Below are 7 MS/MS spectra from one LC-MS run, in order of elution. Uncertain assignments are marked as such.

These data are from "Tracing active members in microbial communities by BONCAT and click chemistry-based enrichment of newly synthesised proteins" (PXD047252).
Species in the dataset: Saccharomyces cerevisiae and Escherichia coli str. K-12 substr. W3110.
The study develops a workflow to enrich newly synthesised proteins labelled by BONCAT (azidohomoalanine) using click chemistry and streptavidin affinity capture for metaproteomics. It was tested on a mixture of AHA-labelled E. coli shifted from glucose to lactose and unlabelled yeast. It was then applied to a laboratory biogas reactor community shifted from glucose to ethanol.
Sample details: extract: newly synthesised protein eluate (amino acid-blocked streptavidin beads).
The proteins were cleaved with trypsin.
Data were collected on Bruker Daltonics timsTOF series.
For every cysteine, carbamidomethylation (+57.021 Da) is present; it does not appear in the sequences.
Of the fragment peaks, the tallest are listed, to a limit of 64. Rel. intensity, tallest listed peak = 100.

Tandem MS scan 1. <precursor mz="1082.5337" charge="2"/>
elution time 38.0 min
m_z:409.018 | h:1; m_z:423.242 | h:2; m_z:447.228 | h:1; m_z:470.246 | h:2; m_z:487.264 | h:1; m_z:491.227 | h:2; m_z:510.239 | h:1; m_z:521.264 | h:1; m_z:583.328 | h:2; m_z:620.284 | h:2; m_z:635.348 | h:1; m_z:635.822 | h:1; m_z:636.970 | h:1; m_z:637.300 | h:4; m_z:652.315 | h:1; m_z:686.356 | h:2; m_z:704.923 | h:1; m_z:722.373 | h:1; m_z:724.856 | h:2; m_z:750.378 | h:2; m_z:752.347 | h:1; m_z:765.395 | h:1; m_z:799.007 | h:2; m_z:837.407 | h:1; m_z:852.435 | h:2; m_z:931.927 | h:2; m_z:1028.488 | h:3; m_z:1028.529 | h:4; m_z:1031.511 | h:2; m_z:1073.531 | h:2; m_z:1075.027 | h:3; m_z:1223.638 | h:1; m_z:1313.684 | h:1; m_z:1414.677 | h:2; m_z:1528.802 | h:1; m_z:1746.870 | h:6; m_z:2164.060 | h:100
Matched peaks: 470.25 [y4]; 583.33 [y5]; 637.30 [b6]; 750.38 [b7]; 1028.53 [y9]; 1073.53 [precursor-H2O++]; 1414.68 [y13]; 2164.06 [precursor]
Proposed peptide: FGVDAFITGEVSEQTIHSAR (confidence 90%)
Precursor mass error: -3.1 ppm; Share of listed intensity explained: 71%; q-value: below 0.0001; From protein: GTP cyclohydrolase 1 type 2 homolog (ybgI, P0AFP8); Taxon: Escherichia coli

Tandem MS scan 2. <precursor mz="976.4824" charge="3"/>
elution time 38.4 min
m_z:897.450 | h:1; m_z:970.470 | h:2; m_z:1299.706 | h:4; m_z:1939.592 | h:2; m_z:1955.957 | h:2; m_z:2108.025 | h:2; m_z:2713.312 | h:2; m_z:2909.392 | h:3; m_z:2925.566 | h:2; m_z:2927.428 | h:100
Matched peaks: 897.45 [y16++]; 970.47 [precursor-H2O+++]; 1299.71 [y12]; 2108.03 [y18]; 2713.31 [y23]; 2927.43 [precursor]
Proposed peptide: ITESEFLWQHNQDPMAVDKLAEGIR (confidence 60%)

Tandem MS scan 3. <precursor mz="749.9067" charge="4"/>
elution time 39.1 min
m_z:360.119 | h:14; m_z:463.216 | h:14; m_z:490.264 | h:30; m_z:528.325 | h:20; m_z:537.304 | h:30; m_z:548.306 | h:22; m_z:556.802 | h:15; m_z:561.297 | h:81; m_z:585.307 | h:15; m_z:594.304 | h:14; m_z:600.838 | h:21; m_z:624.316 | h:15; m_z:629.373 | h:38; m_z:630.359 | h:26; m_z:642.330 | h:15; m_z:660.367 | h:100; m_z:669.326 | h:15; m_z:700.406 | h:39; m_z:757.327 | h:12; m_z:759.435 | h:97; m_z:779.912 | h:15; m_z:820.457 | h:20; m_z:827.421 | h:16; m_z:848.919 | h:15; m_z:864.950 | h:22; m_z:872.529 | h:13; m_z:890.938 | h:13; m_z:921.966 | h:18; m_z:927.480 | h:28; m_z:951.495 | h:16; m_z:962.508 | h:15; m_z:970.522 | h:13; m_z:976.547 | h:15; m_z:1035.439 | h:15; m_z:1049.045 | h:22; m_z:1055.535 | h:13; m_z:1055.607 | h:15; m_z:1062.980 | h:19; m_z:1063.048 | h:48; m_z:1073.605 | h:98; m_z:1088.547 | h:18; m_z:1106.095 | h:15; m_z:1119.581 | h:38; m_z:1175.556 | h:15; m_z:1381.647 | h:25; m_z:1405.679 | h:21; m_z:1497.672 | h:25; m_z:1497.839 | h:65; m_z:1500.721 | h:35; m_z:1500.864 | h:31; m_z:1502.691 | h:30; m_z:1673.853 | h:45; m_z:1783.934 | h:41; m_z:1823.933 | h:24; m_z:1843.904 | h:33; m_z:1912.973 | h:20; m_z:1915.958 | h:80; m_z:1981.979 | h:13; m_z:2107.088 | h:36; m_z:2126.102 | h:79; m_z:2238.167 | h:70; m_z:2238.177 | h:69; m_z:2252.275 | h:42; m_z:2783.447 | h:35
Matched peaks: 490.26 [y5]; 561.30 [y6]; 660.37 [y7]; 759.44 [y8]; 864.95 [b16++]; 872.53 [y9]; 970.52 [y19++]; 1055.61 [y21++]; 1063.05 [b20++]; 1119.58 [b21++]; 1843.90 [b17]; 2107.09 [b20-H2O]; 2238.18 [b21]
Proposed peptide: ITEAVCRGAVETAEKLDAPLIVVATQGGK (confidence 90%)
Precursor mass error: -1.2 ppm; Share of listed intensity explained: 30%; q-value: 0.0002; From protein: Pyruvate kinase I (pykF, P0AD62); Taxon: Escherichia coli
Likely interfering peptide: LSFDINEDVAAPYIATGARPK, 3+, precursor 750.06. Ions: 463.22 [b4]; 528.33 [y5]; 629.37 [y6]; 700.41 [y7]; 1073.61 [y10]; 1175.56 [b11]

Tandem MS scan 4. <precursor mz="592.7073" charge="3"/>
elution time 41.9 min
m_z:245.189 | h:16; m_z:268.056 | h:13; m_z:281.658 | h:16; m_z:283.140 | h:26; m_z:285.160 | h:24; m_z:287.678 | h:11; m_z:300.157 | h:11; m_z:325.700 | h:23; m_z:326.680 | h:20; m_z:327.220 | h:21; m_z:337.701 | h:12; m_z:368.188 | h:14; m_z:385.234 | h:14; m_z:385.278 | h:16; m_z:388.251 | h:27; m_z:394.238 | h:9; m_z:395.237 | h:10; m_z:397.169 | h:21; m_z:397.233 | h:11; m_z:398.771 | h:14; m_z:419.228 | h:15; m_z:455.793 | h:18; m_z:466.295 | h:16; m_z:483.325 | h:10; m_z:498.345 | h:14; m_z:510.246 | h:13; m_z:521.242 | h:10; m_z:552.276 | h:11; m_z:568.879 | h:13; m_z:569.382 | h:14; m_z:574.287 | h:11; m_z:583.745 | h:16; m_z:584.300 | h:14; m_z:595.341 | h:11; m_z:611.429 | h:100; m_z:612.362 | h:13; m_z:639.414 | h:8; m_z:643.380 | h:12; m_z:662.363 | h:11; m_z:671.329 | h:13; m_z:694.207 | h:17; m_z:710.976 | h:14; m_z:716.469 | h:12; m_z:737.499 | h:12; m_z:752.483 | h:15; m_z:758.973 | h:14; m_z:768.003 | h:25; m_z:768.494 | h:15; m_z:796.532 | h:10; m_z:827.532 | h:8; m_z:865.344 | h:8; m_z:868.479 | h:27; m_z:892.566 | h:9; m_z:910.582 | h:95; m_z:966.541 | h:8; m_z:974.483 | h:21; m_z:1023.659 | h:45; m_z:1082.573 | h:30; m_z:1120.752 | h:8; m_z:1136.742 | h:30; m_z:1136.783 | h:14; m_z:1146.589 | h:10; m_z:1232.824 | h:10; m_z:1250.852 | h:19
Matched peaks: 397.17 [b4-NH3]; 398.77 [y7++]; 455.79 [y8++]; 510.25 [b5-NH3]; 568.88 [y10++]; 569.38 [y10++ 13C]; 611.43 [y5]; 758.97 [y14-NH3++]; 796.53 [y7]; 910.58 [y8]; 1023.66 [y9]; 1136.74 [y10]; 1232.82 [y11-NH3]
Proposed peptide: IENGLLLLNGKPLLIR (confidence 90%)
Precursor mass error: -1.8 ppm; Share of listed intensity explained: 34%; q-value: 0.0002; From protein: Beta-galactosidase (lacZ, Q8X685); Taxon: Escherichia coli

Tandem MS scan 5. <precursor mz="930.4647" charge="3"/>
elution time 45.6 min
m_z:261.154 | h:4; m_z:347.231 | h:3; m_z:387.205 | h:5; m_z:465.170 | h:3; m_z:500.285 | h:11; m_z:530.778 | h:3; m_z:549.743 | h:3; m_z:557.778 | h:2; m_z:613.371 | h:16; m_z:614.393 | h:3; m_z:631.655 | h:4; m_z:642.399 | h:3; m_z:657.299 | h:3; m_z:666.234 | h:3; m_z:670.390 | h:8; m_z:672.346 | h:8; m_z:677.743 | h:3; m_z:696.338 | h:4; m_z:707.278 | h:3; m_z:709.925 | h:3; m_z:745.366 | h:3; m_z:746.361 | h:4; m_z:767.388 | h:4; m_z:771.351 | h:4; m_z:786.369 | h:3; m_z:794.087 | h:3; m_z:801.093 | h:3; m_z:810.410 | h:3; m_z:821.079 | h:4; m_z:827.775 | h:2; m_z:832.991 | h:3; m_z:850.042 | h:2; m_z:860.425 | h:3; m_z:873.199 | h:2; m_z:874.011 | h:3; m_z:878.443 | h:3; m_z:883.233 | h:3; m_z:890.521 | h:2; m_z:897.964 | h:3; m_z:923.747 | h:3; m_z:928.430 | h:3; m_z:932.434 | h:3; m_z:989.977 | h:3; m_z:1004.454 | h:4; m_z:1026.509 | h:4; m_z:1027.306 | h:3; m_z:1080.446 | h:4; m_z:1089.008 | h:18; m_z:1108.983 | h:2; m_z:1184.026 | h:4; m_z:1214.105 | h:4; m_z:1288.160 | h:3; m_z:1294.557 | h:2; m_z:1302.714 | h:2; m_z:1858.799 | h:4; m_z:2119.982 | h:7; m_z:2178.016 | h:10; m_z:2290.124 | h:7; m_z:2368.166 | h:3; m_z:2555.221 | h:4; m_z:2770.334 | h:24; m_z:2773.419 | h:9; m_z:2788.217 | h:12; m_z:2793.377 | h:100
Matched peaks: 347.23 [y3]; 387.21 [b3]; 500.29 [b4]; 530.78 [y9++]; 613.37 [b5]; 642.40 [a6]; 670.39 [b6]; 745.37 [y13++]; 1089.01 [y20++]; 2119.98 [y19]; 2290.12 [y21]
Proposed peptide: [-17.0265]-QFKLLGPDVGFDSINDRPMAEELSK (confidence 90%)
Precursor mass error: -0.7 ppm; Share of listed intensity explained: 22%; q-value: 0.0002; From protein: Uronate isomerase (uxaC, Q8XAI7); Taxon: Escherichia coli

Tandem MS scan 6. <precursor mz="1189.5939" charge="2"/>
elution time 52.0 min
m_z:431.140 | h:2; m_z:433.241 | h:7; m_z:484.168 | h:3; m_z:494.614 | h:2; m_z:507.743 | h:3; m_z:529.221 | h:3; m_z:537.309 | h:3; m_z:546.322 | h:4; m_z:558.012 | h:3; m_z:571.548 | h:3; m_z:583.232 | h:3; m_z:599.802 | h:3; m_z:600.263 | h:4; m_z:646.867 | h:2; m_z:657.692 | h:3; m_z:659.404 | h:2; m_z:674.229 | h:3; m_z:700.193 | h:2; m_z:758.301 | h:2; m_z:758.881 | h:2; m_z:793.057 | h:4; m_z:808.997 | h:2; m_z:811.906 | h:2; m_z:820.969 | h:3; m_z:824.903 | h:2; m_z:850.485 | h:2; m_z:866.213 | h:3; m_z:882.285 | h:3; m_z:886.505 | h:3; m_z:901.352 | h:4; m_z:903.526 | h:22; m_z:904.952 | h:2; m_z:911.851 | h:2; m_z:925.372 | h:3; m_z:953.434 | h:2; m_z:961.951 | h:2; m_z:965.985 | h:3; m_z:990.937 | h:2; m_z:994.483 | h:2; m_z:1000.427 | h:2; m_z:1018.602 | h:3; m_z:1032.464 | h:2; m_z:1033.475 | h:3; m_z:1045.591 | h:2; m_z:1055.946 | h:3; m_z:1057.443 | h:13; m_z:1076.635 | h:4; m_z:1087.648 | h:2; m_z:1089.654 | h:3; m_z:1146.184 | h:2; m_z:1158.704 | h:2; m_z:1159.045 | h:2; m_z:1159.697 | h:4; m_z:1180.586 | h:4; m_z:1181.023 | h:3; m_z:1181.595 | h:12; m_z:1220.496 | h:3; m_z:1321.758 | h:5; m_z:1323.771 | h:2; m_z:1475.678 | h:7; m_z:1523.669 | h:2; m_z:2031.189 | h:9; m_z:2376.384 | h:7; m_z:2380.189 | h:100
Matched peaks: 431.14 [internal-EDAD]; 433.24 [y4]; 546.32 [y5]; 583.23 [b6-NH3]; 600.26 [b6]; 659.40 [y6]; 886.51 [y8-NH3]; 901.35 [b9]; 903.53 [y8]; 1057.44 [b11]; 1087.65 [y10]; 1158.70 [y11]; 1180.59 [precursor-H2O++]; 1220.50 [b12]; 1321.76 [y12]; 1475.68 [b15]
Proposed peptide: GGLENEDADGVYAALPFLIANTK (confidence 90%)
Precursor mass error: -2.9 ppm; Share of listed intensity explained: 27%; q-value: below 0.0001; From protein: Glutamate synthase [NADPH] small chain (gltD, P09832); Taxon: Escherichia coli

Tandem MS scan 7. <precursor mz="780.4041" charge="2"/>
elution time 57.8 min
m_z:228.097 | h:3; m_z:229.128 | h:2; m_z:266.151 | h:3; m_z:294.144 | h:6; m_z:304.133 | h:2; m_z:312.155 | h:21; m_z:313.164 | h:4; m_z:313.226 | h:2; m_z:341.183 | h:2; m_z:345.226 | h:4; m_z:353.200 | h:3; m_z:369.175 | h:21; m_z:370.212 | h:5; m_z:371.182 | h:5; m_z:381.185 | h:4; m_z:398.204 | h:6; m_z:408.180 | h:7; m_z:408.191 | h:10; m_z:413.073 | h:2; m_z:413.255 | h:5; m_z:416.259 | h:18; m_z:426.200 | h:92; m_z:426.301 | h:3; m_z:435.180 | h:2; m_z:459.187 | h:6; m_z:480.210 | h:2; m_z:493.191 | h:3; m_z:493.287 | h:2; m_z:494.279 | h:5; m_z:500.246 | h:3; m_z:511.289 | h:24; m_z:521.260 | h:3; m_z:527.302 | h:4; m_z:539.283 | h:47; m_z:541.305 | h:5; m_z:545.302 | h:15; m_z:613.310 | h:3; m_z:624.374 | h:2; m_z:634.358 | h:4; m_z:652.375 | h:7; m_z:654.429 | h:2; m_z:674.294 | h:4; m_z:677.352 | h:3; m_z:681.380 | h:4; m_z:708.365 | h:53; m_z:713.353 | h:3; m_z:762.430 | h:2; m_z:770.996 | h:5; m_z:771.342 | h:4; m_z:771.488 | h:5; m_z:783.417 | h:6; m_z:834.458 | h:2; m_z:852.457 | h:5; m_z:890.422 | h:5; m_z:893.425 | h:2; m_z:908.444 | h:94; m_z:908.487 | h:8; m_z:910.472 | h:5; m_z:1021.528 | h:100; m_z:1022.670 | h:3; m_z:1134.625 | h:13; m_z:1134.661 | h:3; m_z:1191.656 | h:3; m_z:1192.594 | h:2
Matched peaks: 229.13 [y2-NH3]; 294.14 [b3-H2O]; 312.16 [b3]; 341.18 [a4]; 345.23 [y3]; 369.18 [b4]; 398.20 [a5]; 408.19 [b5-H2O]; 416.26 [y4]; 426.20 [b5]; 493.19 [internal-EAYE]; 511.29 [a6]; 527.30 [y5-H2O]; 539.28 [b6]; 545.30 [y5]; 624.37 [a7]; 634.36 [b7-H2O]; 652.38 [b7]; 681.38 [y13++]; 708.37 [y6]; 852.46 [b9]; 890.42 [y8-H2O]; 908.44 [y8]; 1021.53 [y9]; 1134.63 [y10]; 1191.66 [y11]
Proposed peptide: [-17.0265]-QSLGGLIEAYEAVAR (confidence 99%)
Precursor mass error: -3.5 ppm; Share of listed intensity explained: 80%; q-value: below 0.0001; From protein: Phosphoribosylaminoimidazole-succinocarboxamide synthase (purC, P0A7D9); Taxon: Escherichia coli